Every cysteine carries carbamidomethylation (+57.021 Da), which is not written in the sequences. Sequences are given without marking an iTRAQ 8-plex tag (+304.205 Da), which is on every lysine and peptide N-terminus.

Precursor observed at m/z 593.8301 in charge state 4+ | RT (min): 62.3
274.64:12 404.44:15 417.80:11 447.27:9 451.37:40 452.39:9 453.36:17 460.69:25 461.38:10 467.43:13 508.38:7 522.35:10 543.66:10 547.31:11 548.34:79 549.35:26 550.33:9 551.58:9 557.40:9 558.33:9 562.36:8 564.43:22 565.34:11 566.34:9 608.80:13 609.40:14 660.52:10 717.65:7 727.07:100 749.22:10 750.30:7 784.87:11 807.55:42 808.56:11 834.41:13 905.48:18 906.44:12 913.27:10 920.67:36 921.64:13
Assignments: 451.37 [y1], 452.39 [y1 isotope], 547.31 [b2], 548.34 [y2], 660.52 [b3], 727.07 [y10++], 807.55 [b4], 808.56 [b4 isotope], 913.27 [b13++], 920.67 [b5], 921.64 [b5 isotope]
Likeliest peptide: LELFLPEEYPM[+15.9949]AAPK
Match confidence: almost certain, 99%
Calculated mass: 2371.2959 Da
Explained intensity: 50%
Cleavages seen: 6 of 14
Stretches of unproven order: L1-E2, P6-A13

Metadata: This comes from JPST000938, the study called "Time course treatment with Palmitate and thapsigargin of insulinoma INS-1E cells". Taxonomy: Rattus rattus. Sample conditions: material: INS-1E insulinoma cells; strain: INS-1E. Protein digestion was performed with trypsin. Acquisition details: instrument LTQ Orbitrap Velos, fragmentation CID. Low-resolution MS/MS; allow 0.5 m/z on fragment masses.